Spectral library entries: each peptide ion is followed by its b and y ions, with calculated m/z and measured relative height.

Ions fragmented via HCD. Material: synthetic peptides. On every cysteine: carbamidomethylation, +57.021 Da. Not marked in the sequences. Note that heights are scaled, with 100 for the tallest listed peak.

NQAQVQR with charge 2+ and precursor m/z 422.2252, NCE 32
601.34:100 "y5"
530.30:54 "y4"
175.12:50 "y1"
402.25:33 "y3"
303.18:21 "y2"
243.11:18 "b2"
314.15:12 "b3"

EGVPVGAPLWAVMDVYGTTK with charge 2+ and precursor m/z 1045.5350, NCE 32
1480.75:100 "y13"
1084.53:40 "y10"
914.43:29 "y8"
1270.61:27 "y11"
1013.50:25 "y9"
569.29:23 "y5"
668.36:23 "y6"
902.97:21 "y17++"
187.07:20 "b2"
1608.81:18 "y15"
783.39:17 "y7"
406.23:15 "y4"
610.32:14 "b7"
383.19:13 "b4"
286.14:12 "b3"
740.88:8 "y13++"
248.16:6 "y2"
1383.70:6 "y12"
1551.79:6 "y14"
349.21:5 "y3"
147.11:4 "y1"
1707.88:4 "y16"
1804.93:4 "y17"
482.26:2 "b5"
539.28:2 "b6"

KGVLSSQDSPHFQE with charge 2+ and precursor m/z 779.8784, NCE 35
568.79:100 "b11++"
657.30:65 "y5"
902.46:63 "b9"
398.28:50 "b4"
285.19:48 "b3"
560.25:37 "y4"
815.43:34 "b8"
1161.48:30 "y10"
1136.57:20 "b11"
186.12:19 "b2"
423.19:17 "y3"
642.32:17 "b12++"
999.51:17 "b10"
744.33:16 "y6"
485.31:15 "b5"
706.35:14 "b13++"
1074.45:14 "y9"
1274.56:13 "y11"
859.36:12 "y7"
451.73:11 "b9++"
572.34:8 "b6"
1283.64:8 "b12"
700.40:7 "b7"
408.22:6 "b8++"
500.26:6 "b10++"
148.06:5 "y1"
1430.65:5 "y13"
987.42:4 "y8"
1373.63:2 "y12"

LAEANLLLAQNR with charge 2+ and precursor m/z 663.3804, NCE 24
714.43:100 "y6"
601.34:96 "y5"
488.26:80 "y4"
941.55:36 "y8"
185.13:32 "b2"
417.22:30 "y3"
612.34:29 "b6"
827.51:28 "y7"
1012.59:24 "y9"
314.17:23 "b3"
725.42:18 "b7"
385.21:15 "b4"
499.25:15 "b5"
1141.63:15 "y10"
289.16:14 "y2"
571.32:10 "y10++"
838.50:10 "b8"
606.84:5 "y11++"
909.54:5 "b9"
175.12:4 "y1"
1212.67:3 "y11"
1037.60:2 "b10"
506.80:1 "y9++"

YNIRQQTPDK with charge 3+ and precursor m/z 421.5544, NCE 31
550.30:100 "y9++"
359.19:62 "y3"
493.27:61 "y8++"
147.11:25 "y1"
436.73:21 "y7++"
278.11:19 "b2"
262.14:13 "y2"
460.24:12 "y4"
675.36:4 "b5"
338.18:3 "b5++"
547.30:3 "b4"
716.36:3 "y6"
180.10:2 "y3++"
274.15:2 "b4++"
803.42:2 "b6"
872.46:2 "y7"
588.30:1 "y5"
904.46:1 "b7"

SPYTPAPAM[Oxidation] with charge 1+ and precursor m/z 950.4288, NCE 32
334.14:100 "y3"
502.23:48 "y5"
449.20:19 "b4"
166.05:11 "y1"
617.29:11 "b6"
348.16:9 "b3"
405.18:9 "y4"
237.09:8 "y2"
603.28:6 "y6"
185.09:5 "b2"
546.26:2 "b5"
785.38:1 "b8"

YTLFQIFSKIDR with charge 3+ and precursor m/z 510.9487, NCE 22
633.86:100 "y10++"
684.39:32 "y11++"
577.32:31 "y9++"
265.12:21 "b2"
503.79:7 "y8++"
383.22:2 "y6++"
439.76:2 "y7++"
765.43:2 "y6"
618.36:1 "y5"
878.51:1 "y7"

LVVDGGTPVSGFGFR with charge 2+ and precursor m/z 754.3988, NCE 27
866.45:100 "y8"
213.16:51 "b2"
1196.57:46 "y12"
1295.64:34 "y13"
1081.54:28 "y11"
670.33:15 "y6"
1024.52:11 "y10"
648.32:10 "y13++"
967.50:10 "y9"
642.35:8 "b7"
312.23:7 "b3"
433.73:7 "y8++"
583.30:6 "y5"
379.21:5 "y3"
427.26:5 "b4"
175.12:4 "y1"
385.20:3 "y7++"
541.30:3 "b6"
769.40:3 "y7"
526.28:2 "y4"
484.25:1 "y9++"

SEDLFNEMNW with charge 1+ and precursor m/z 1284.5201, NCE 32
332.11:100 "b3"
445.19:32 "b4"
835.35:22 "b7"
217.08:16 "b2"
319.14:14 "y2"
592.26:11 "b5"
706.30:6 "b6"

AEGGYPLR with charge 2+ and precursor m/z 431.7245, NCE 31
662.36:100 "y6"
385.26:34 "y3"
201.09:19 "b2"
175.12:10 "y1"
605.34:9 "y5"
548.32:6 "y4"
791.40:6 "y7"
258.11:3 "b3"

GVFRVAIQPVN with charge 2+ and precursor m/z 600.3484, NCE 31
871.51:100 "b8"
329.18:38 "y3"
743.46:27 "b7"
133.06:12 "y1"
630.37:12 "b6"
436.26:11 "b8++"
484.79:9 "b9++"
1067.64:6 "b10"
232.13:5 "y2"
315.69:3 "b6++"
372.23:3 "b7++"
457.24:3 "y4"
460.27:3 "b4"
157.10:2 "b2"
559.34:2 "b5"
1043.60:1 "y9"